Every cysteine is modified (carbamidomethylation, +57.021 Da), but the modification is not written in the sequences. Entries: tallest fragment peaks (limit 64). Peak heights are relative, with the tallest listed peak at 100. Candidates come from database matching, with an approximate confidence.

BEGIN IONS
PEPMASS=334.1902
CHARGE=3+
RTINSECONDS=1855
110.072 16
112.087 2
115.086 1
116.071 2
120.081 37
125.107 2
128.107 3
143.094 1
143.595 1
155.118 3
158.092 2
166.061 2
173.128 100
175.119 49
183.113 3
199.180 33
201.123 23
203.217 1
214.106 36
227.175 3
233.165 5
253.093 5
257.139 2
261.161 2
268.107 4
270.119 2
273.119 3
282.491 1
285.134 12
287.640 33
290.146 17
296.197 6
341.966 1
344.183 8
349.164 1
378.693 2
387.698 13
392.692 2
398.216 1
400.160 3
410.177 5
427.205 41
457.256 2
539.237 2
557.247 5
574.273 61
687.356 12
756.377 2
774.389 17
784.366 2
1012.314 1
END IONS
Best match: LLSLFHDR 99%
Mass error: -1.4 ppm; Matched intensity: 94%; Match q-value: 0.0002; Protein: Heparin cofactor 2 (LOC106603687, A0A1S3RLE8); Position in protein: 127-134; Residues the ladder does not order: none
Interpreted peaks:
y1: 175.12
y2: 290.15
y3: 427.21
y3 2+: 214.11
y4: 574.27
y4 2+: 287.64
y5: 687.36
y5 2+: 344.18
y6: 774.39
y6 2+: 387.70
b2: 227.18
y1-NH3: 158.09
y2-NH3: 273.12
y3-NH3: 410.18
y4-NH3: 557.25
y6-H2O: 756.38
y6-H2O 2+: 378.69
b3-H2O: 296.20
a2: 199.18
internal-LS-CO: 173.13
internal-LS-H2O: 183.11
internal-LS: 201.12
internal-LF-CO: 233.17
internal-HD: 253.09
internal-FH-CO: 257.14
internal-LF: 261.16
internal-FH: 285.13
internal-LFH: 398.22
internal-FHD: 400.16
H immonium: 110.07
R-NH3 immonium: 112.09
F immonium: 120.08

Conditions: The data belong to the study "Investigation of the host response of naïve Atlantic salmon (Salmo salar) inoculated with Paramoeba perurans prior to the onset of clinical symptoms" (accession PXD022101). organism=Salmo salar. Sample conditions: material: blood serum. Digestion was done with trypsin. Run on Q Exactive, fragmented with HCD.